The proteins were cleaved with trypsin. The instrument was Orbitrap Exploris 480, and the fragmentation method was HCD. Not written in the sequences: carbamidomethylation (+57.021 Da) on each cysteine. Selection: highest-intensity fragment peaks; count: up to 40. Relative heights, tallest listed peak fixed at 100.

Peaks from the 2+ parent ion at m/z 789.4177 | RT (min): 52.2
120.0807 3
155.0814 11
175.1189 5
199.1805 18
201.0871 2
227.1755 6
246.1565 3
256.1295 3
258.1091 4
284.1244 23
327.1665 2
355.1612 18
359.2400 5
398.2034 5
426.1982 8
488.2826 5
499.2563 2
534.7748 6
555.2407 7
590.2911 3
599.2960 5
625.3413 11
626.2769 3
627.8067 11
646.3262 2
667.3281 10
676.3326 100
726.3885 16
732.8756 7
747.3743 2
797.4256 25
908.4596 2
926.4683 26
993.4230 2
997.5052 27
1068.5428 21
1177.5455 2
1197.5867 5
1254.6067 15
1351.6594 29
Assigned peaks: 175.12 [y1 +R], 246.16 [y2 +A], 359.24 [y3 +L], 488.28 [y4 +E], 625.34 [y5 +H], 726.39 [y6 +T], 797.43 [y7 +A], 926.47 [y8 +E], 997.51 [y9 +A], 499.26 [y9 2+], 1068.54 [y10 +A], 534.77 [y10 2+], 1197.59 [y11 +E], 599.30 [y11 2+], 1254.61 [y12 +G], 627.81 [y12 2+], 1351.66 [y13 +P], 676.33 [y13 2+], 732.88 [y14 2+ +L], 227.18 [b2 +IL], 908.46 [y8-H2O], 590.29 [y11-H2O 2+], 667.33 [y13-H2O 2+], 199.18 [a2], 155.08 [PG internal], 201.09 [EA internal], 258.11 [GEA internal], 284.12 [PGE internal], 355.16 [PGEA internal], 426.20 [PGEAA internal], 555.24 [PGEAAE internal]
Proposed peptide: ILPGEAAEATHELAR
Probability correct: 99%
Monoisotopic mass: 1576.8209 Da
Mass error: -0.0 ppm
Stretches of unproven order: none